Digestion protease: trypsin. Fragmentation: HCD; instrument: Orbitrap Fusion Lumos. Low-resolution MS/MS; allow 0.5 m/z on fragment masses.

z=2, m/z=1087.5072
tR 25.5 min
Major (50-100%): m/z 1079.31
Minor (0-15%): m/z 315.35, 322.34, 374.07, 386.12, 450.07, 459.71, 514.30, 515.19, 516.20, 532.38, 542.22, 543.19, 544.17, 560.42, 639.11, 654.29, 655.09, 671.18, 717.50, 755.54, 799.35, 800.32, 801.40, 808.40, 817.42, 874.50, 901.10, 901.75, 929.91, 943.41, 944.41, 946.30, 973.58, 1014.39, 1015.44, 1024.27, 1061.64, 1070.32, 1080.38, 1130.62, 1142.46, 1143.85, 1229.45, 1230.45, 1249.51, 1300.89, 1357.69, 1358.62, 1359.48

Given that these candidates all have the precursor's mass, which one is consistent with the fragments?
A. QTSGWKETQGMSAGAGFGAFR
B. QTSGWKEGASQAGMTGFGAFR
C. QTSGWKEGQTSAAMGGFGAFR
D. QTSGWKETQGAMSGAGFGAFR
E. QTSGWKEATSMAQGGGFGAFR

B

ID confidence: very strong, 99%
Annotated peaks:
  654.29 y6
  755.54 y7
  943.41 y9
  1229.45 y12
  1357.69 y14
  901.10 y17(2+)
  560.42 b5
  543.19 b5-17
  799.35 b7-18
  1015.44 b10-17
  1079.31 precursor-17(2+)